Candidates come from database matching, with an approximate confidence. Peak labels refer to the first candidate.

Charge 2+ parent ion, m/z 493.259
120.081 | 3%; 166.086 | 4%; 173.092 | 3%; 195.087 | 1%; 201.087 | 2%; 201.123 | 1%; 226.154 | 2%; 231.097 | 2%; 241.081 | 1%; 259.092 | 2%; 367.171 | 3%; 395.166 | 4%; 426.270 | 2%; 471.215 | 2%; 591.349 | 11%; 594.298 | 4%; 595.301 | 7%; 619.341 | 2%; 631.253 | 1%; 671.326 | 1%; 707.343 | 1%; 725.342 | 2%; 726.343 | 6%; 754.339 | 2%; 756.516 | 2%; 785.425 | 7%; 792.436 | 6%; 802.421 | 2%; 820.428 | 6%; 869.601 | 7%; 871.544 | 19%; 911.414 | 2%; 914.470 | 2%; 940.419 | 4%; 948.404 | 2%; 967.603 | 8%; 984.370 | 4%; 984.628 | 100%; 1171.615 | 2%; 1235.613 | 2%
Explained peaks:
120.08  immonium F
166.09  y1
173.09  a2
201.09  b2
367.17  a4
395.17  b4
591.35  y5
707.34  b7
785.43  y7
792.44  a8
802.42  b8-H2O
820.43  b8
914.47  y8
Candidate: AEGHPKSLF (confidence 0.99)
PTMs: none
Molecular formula: C45H68N12O13
Theoretical neutral mass: 984.5029 Da
Matched intensity: 22%
Backbone bonds with an ion: 5 of 8
Protein: RNA-binding protein 34 (RBM34, P42696)
Location: 394-402
Order not fixed by the main ion series: G3-H4, P5-S7

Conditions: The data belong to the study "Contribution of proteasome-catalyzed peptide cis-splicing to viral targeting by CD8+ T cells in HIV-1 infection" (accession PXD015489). Derived from Homo sapiens. The study asks whether proteasome-catalyzed peptide cis-splicing generates HLA class I-bound HIV-1 epitopes on infected cells. HLA-I peptides were immunoprecipitated from HIV-1-infected and uninfected human cell lines (C8166 T cells and CD4.221 single HLA allele transfectants) and sequenced de novo by LC-MS/MS to find spliced viral peptides. Experimental condition: strain: C8166; material: T cell line cells; treatment: HIV-1 IIIB infection; extract: HLA class I-bound peptides (W6/32 immunoprecipitation). Peptides analyzed as is, no protease digest. The instrument was Orbitrap Fusion Lumos.